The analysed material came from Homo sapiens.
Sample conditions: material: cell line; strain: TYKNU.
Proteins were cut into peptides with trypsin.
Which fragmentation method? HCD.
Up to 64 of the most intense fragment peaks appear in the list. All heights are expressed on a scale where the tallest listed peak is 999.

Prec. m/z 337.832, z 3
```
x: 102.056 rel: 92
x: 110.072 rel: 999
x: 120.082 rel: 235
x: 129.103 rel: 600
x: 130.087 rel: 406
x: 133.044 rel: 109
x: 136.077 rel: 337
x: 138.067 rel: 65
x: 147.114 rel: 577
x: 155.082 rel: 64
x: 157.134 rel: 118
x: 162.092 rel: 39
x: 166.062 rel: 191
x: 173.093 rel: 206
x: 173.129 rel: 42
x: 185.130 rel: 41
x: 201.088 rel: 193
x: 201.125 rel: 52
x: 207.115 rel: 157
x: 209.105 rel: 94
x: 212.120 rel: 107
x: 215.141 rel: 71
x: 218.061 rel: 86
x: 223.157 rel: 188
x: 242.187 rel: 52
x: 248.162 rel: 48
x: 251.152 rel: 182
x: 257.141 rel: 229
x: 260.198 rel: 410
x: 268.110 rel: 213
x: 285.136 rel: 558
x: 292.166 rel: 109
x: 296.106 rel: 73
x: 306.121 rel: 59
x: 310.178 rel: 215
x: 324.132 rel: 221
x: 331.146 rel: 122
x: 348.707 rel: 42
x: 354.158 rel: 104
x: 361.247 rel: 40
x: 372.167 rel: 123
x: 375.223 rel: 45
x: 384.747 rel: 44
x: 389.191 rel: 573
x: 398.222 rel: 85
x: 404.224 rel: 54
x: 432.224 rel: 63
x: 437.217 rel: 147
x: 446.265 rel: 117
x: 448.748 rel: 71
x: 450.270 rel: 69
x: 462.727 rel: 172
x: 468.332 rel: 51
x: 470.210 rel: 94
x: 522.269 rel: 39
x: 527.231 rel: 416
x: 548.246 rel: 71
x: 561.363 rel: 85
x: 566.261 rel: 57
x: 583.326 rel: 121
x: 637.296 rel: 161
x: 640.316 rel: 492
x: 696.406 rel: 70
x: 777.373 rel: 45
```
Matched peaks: 147.114 y1, 310.178 y2, 470.210 y3, 527.231 y4, 640.316 y5, 777.373 y6, 389.191 y6^2, 462.727 y7^2, 372.167 b3, 129.103 y1-18, 130.087 y1-17, 292.166 y2-18, 354.158 b3-18, 207.115 a2, 218.061 GC[+57.0215] internal, 223.157 HI-28 internal, 251.152 HI internal, 257.141 FH-28 internal, 285.136 FH internal, 331.146 IGC[+57.0215] internal, 398.222 FHI internal, 110.072 Imm-H, 120.082 Imm-F, 133.044 Imm-C(cam), 136.077 Imm-Y
Rank 1: SFHIGC[+57.0215]YK
Estimated confidence: 99%
Elemental formula: C46H66N12O12S | Calculated monoisotopic mass: 1010.4644 Da | Explained intensity: 66% | Taxon: Homo sapiens | Stretches of unproven order: none